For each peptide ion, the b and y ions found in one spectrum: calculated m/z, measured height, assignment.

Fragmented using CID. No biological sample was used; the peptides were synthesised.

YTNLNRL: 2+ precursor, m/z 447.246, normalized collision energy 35
- [265.118,360] "b2"
- [288.203,40] "y2"
- [315.190,40] "y5++"
- [365.714,30] "y6++"
- [379.161,70] "b3"
- [381.698,170] "b6++"
- [402.246,260] "y3"
- [492.245,80] "b4"
- [515.330,170] "y4"
- [606.288,20] "b5"
- [629.373,999] "y5"
- [730.421,110] "y6"
- [762.389,30] "b6"

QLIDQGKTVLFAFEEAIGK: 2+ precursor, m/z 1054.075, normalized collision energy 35
- [317.218,56] "y3"
- [355.234,42] "b3"
- [388.255,141] "y4"
- [470.261,84] "b4"
- [517.298,183] "y5"
- [548.822,56] "b10++"
- [598.320,42] "b5"
- [612.337,14] "y11++"
- [646.341,253] "y6"
- [655.341,42] "b6"
- [657.874,14] "b12++"
- [662.861,28] "y12++"
- [726.909,28] "y13++"
- [731.409,28] "b13++"
- [755.419,70] "y14++"
- [783.436,56] "b7"
- [793.409,394] "y7"
- [795.930,42] "b14++"
- [819.448,915] "y15++"
- [860.451,98] "b15++"
- [864.446,633] "y8"
- [876.962,366] "y16++"
- [884.484,42] "b8"
- [895.970,70] "b16++"
- [933.504,281] "y17++"
- [952.512,42] "b17++"
- [981.023,113] "b18++"
- [983.552,127] "b9"
- [990.046,113] "y18++"
- [1011.515,886] "y9"
- [1096.636,113] "b10"
- [1124.599,872] "y10"
- [1223.667,436] "y11"
- [1243.704,127] "b11"
- [1314.742,98] "b12"
- [1324.715,999] "y12"
- [1452.810,169] "y13"
- [1461.810,56] "b13"
- [1509.831,464] "y14"
- [1590.853,56] "b14"
- [1637.890,324] "y15"
- [1719.895,42] "b15"
- [1752.917,127] "y16"
- [1790.932,42] "b16"
- [1866.001,28] "y17"
- [1904.016,42] "b17"

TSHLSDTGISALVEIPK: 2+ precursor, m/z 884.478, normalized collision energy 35
- [326.146,150] "b3"
- [357.250,70] "y3"
- [400.183,30] "b8++"
- [439.230,120] "b4"
- [456.725,40] "b9++"
- [485.303,20] "y9++"
- [486.292,90] "y4"
- [500.241,40] "b10++"
- [513.813,100] "y10++"
- [526.262,80] "b5"
- [535.759,10] "b11++"
- [564.337,20] "y11++"
- [585.361,160] "y5"
- [592.301,50] "b12++"
- [621.851,30] "y12++"
- [641.289,240] "b6"
- [665.367,20] "y13++"
- [698.445,370] "y6"
- [706.357,150] "b14++"
- [721.909,80] "y14++"
- [742.337,130] "b7"
- [762.899,879] "b15++"
- [769.482,150] "y7"
- [790.438,999] "y15++"
- [799.358,180] "b8"
- [811.425,100] "b16++"
- [833.954,60] "y16++"
- [856.514,569] "y8"
- [912.442,280] "b9"
- [969.598,90] "y9"
- [999.474,70] "b10"
- [1026.619,240] "y10"
- [1070.511,110] "b11"
- [1127.667,400] "y11"
- [1183.595,320] "b12"
- [1242.694,200] "y12"
- [1282.664,160] "b13"
- [1329.726,639] "y13"
- [1411.706,180] "b14"
- [1442.810,200] "y14"
- [1524.790,569] "b15"
- [1621.843,30] "b16"

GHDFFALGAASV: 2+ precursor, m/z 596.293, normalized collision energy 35
- [205.118,110] "y2"
- [276.155,60] "y3"
- [347.193,10] "y4"
- [404.214,150] "y5"
- [423.201,20] "b8++"
- [457.183,30] "b4"
- [458.719,160] "b9++"
- [494.238,250] "b10++"
- [517.298,160] "y6"
- [537.754,789] "b11++"
- [567.783,999] "y11++"
- [588.335,220] "y7"
- [604.251,60] "b5"
- [675.289,160] "b6"
- [735.404,30] "y8"
- [788.373,360] "b7"
- [845.394,50] "b8"
- [916.431,260] "b9"
- [987.468,380] "b10"
- [1074.500,30] "b11"

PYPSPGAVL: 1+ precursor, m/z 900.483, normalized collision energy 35
- [445.208,60] "b4"
- [456.282,779] "y5"
- [542.261,10] "b5"
- [543.314,20] "y6"
- [599.282,20] "b6"
- [640.366,999] "y7"
- [670.320,180] "b7"
- [769.388,579] "b8"
- [803.430,70] "y8"

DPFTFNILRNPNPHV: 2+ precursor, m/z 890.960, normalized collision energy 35
- [352.198,70] "y3"
- [563.294,50] "y5"
- [660.862,10] "y11++"
- [677.337,40] "y6"
- [711.386,30] "y12++"
- [715.365,20] "b12++"
- [722.314,10] "b6"
- [763.891,10] "b13++"
- [784.920,40] "y13++"
- [832.421,150] "b14++"
- [833.438,999] "y7"
- [835.398,60] "b7"
- [946.522,70] "y8"
- [948.483,20] "b8"
- [1059.606,20] "y9"
- [1104.584,70] "b9"
- [1173.649,30] "y10"
- [1218.627,70] "b10"
- [1315.679,30] "b11"
- [1320.717,20] "y11"
- [1429.722,130] "b12"